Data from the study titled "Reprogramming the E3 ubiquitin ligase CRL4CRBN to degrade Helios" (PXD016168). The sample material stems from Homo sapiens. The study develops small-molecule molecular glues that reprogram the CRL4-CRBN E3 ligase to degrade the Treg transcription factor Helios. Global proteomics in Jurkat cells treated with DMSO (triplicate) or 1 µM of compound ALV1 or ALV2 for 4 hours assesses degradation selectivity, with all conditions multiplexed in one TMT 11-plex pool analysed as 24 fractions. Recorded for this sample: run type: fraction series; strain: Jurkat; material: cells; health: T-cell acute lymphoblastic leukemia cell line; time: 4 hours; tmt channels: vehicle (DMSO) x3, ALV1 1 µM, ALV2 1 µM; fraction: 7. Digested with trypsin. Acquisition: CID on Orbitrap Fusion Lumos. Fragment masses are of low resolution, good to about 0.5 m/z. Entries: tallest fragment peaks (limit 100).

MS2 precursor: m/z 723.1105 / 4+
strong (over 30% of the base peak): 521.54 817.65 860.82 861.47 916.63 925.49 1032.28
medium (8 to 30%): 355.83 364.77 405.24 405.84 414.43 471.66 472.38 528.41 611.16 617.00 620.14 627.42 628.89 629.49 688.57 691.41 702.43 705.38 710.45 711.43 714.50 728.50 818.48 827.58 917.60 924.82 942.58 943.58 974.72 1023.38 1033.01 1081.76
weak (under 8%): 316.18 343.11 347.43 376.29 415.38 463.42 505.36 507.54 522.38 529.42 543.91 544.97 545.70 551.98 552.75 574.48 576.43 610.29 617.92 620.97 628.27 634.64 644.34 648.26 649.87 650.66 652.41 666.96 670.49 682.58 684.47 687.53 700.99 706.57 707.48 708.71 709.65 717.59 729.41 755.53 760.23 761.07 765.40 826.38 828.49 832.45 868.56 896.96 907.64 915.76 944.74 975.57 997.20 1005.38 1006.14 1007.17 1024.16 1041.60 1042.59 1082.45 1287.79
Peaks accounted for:
- 826.38: y(7)+
- 817.65: y(14)++
- 860.82: y(15)++ +S
- 924.82: y(16)++ +Q
- 617.00: y(16)+++
- 974.72: y(17)++ +V
- 1032.28: y(18)++ +D
- 688.57: y(18)+++
- 1081.76: y(19)++ +V
- 528.41: b(3)+ +[+229.1629]-ALN
- 627.42: b(4)+ +V
- 728.50: b(5)+ +T
- 827.58: b(6)+ +V
- 942.58: b(7)+ +D
- 1041.60: b(8)+ +V
- 521.54: b(8)++
- 1033.01: b(17)++
- 710.45: b(5)-H2O+
- 414.43: b(2)+ or b(6)++
- 529.42: b(3)+ 13C
- 628.27: b(4)+ 13C
- 729.41: b(5)+ 13C
- 828.49: b(6)+ 13C
- 943.58: b(7)+ 13C
- 1042.59: b(8)+ 13C
Possible peptides: {"[+229.1629]-ALNVTVDVQSPAC[+57.0215]TSYQMTPQGHR": 0.90}
Modified residues: a TMT 6/10/11-plex tag on the N-terminus and carbamidomethylation on C13
Chemical formula: C119[13C]4H198N35[15N]O40S2
Monoisotopic mass: 2888.4112 Da
Precursor error: +0.6 ppm
Explained intensity: 39%
Cleavages seen: 9 of 23
Protein's organism: Homo sapiens
Measured neutral mass: 2888.413 Da
Order not shown by the fragments: A1-N3, P11-Q17, M18-R24